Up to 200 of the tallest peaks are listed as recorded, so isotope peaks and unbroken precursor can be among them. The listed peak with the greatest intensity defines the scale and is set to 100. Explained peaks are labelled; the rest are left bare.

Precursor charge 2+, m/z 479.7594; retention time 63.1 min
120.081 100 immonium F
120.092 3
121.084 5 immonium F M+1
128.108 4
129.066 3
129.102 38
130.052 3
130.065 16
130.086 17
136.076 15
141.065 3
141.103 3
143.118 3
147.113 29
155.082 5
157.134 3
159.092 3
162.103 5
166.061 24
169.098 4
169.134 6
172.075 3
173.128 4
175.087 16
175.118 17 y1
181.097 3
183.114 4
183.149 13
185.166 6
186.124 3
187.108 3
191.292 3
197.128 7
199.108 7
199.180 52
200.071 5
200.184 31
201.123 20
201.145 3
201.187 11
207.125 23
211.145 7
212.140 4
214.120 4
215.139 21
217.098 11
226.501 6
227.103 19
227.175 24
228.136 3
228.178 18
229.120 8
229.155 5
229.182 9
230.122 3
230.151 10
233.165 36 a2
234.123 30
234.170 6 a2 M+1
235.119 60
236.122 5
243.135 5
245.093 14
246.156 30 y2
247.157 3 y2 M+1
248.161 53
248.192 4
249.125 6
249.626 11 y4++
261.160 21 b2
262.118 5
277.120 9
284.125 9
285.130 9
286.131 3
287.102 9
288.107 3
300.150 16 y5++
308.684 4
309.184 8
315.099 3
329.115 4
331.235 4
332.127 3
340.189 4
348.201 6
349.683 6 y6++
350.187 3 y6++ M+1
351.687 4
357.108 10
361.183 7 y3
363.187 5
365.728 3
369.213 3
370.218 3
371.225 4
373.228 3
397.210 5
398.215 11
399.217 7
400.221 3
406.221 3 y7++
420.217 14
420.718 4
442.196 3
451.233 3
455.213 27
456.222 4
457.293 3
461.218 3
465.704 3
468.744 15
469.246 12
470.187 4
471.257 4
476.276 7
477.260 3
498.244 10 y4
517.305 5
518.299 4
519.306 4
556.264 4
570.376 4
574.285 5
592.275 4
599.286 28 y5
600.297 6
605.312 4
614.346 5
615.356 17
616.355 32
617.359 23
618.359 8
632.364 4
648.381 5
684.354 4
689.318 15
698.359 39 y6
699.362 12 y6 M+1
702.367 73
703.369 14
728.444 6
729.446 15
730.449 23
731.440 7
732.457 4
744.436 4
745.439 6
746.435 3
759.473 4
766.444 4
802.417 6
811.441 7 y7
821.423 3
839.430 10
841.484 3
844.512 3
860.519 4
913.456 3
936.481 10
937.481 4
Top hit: FLVTHDAR (near certain, 99%)
PTMs: none
Calculated mass: 957.5032 Da
Explained intensity: 21%
Cleavages seen: 7 of 7
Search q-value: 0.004
Order taken from the database: none

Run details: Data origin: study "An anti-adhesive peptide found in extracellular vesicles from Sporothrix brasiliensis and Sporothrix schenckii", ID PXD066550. Sample source (organism): Sporothrix sp. Digestion protease: trypsin. Recorded with HCD fragmentation (instrument: Orbitrap Exploris 480).